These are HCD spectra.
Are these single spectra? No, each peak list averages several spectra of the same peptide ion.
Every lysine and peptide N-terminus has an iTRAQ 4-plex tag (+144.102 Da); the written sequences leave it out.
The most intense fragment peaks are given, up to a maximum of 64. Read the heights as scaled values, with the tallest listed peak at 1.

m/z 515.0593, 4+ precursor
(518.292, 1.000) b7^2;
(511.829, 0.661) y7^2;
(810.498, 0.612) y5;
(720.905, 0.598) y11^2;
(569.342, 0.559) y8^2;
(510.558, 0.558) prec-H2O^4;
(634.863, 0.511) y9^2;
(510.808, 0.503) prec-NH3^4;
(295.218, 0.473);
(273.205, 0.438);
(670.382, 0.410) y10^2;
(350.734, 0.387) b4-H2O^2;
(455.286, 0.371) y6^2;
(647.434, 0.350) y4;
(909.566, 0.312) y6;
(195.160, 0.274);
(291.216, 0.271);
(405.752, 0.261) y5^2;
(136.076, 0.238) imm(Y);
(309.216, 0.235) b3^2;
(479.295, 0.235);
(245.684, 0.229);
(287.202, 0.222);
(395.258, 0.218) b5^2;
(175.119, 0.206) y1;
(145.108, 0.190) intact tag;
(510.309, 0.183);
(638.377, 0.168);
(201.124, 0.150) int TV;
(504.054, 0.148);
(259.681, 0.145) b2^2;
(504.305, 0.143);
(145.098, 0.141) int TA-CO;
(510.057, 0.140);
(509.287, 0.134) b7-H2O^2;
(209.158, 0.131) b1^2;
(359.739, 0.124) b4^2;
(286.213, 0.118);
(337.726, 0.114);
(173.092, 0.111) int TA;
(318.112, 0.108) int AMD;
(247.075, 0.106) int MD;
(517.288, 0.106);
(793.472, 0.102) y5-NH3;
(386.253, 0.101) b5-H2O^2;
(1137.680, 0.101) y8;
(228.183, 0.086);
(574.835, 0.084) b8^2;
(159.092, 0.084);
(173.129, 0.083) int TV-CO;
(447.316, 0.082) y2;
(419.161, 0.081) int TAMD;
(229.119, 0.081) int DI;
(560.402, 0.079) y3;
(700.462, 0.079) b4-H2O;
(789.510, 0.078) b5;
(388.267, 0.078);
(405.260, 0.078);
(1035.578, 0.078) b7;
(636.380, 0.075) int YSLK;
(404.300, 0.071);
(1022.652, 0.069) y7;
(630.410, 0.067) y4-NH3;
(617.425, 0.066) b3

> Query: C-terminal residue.
Arginine, symbol R.

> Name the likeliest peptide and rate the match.
KTVTAMDIVYSLKR
Confidence: 99%